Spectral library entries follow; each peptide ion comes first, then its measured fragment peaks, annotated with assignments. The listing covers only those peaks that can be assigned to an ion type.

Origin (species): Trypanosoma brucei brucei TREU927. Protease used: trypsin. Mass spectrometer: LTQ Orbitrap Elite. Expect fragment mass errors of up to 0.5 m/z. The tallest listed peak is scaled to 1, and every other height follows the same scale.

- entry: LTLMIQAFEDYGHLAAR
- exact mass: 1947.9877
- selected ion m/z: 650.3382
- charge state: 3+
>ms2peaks
215.14|0.083 [b2]
310.22|0.179 [b3-H2O]
328.26|0.032 [b3]
394.35|0.042 [y7^2+]
441.26|0.048 [b4-H2O]
459.29|0.065 [b4]
554.36|0.040 [b5-H2O]
572.33|0.059 [b5]
579.26|0.257 [y15^3+]
589.96|0.208 [y10^2+]
625.55|0.254 [y11^2+]
689.60|0.411 [y12^2+]
746.18|0.691 [y13^2+]
787.45|0.032 [y7]
811.61|0.606 [y14^2+]
868.24|1.000 [y15^2+]
918.73|0.140 [y16^2+]
Reliability: 99%

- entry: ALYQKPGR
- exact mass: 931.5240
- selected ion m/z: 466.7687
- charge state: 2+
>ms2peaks
136.08|0.067 [imm. Y]
175.08|0.031 [y1]
185.14|0.058 [b2]
329.18|0.381 [y3]
348.29|0.058 [b3]
374.86|1.000 [y6^2+]
431.41|0.143 [y7^2+]
457.35|0.296 [y4]
476.31|0.037 [b4]
585.35|0.272 [y5]
604.35|0.046 [b5]
748.49|0.138 [y6]
749.53|0.074 [y6 isotope]
Reliability: 99%